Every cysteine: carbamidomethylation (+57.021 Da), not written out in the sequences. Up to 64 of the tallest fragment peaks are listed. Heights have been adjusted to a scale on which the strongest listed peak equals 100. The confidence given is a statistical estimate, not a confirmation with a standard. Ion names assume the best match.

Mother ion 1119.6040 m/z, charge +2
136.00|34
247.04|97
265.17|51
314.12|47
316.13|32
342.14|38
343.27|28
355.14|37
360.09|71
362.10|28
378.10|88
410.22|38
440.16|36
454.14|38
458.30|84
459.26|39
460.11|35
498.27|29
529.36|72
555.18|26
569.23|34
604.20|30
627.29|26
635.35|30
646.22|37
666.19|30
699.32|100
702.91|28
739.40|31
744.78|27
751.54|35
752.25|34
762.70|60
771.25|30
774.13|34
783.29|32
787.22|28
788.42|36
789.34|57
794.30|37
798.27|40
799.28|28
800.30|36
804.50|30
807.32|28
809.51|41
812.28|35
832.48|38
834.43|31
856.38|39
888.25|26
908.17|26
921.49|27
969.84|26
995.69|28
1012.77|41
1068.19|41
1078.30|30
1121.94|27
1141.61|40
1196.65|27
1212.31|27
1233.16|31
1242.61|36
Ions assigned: 699.32 (y(7)); 247.04 (b(2)-H2O); 378.10 (b(3)); 458.30 (y(4)); 529.36 (y(5)); 265.17 (b(2)); 1012.77 (y(10)); 800.30 (y(16)²⁺); 995.69 (y(10)-NH3)
Likeliest peptide: YTLVYDNGATQTVIAVAPTIK
Match probability: 90%
Elemental formula: C102H164N24O32
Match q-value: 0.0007
Taxon: Trichodesmium erythraeum
Residues whose order the peaks leave open: Y1-T2, V4-Y5, D6-Q11, T12-I14, A15-V16, P18-K21

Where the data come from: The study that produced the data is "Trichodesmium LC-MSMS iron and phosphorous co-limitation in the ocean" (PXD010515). The analysed material came from Trichodesmium erythraeum IMS101. Proteins were proteolysed with trypsin. The mass spectrometer was Orbitrap Fusion. MS2 resolution: low (0.5 m/z tolerance).